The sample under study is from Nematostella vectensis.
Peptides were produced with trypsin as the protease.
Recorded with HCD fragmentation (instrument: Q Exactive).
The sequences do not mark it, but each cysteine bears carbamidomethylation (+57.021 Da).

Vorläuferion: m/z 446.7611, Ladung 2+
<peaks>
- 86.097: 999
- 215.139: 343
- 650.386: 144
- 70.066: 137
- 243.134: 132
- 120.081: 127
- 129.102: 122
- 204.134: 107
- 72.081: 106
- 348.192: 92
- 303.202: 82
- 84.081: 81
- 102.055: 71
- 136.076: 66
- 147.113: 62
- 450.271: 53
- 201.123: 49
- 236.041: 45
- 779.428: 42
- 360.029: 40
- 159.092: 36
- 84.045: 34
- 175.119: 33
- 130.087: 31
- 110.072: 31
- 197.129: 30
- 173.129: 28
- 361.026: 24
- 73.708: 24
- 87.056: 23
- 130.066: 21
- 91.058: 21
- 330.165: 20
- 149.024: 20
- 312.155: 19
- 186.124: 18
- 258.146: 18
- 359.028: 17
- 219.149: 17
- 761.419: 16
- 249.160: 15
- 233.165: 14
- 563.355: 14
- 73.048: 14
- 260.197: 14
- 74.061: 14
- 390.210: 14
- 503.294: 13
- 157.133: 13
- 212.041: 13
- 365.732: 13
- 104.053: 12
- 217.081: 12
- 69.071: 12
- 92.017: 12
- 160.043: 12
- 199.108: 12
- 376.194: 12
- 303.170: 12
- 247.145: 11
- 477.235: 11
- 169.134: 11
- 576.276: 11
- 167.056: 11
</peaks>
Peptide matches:
#1 LESLFVGK, secure
Mods: none
Error: +1.2 ppm
Bonds covered: 7 of 7
Protein match: Protein phosphatase 1 regulatory subunit 7 (NEMVEDRAFT_v1g181969, A7RU20)
Order not shown by the fragments: none
Annotation: 72.081 [imm. V]; 84.045 [imm. E-H2O]; 84.081 [imm. K-NH3]; 86.097 [imm. L/I]; 102.055 [imm. E]; 120.081 [imm. F]; 129.102 [y1-H2O+]; 130.087 [y1-NH3+]; 147.113 [y1+]; 173.129 [int(SL-CO)]; 186.124 [y2-H2O+]; 201.123 [int(SL)]; 204.134 [y2+]; 215.139 [a2+]; 217.081 [int(ES)]; 219.149 [int(FV-CO)]; 243.134 [b2+]; 247.145 [int(FV)]; 303.202 [y3+]; 312.155 [b3-H2O+]; 330.165 [b3+]; 348.192 [int(SLF)]; 450.271 [y4+]; 477.235 [int(ESLF)]; 563.355 [y5+]; 650.386 [y6+]; 761.419 [y7-H2O+]; 779.428 [y7+]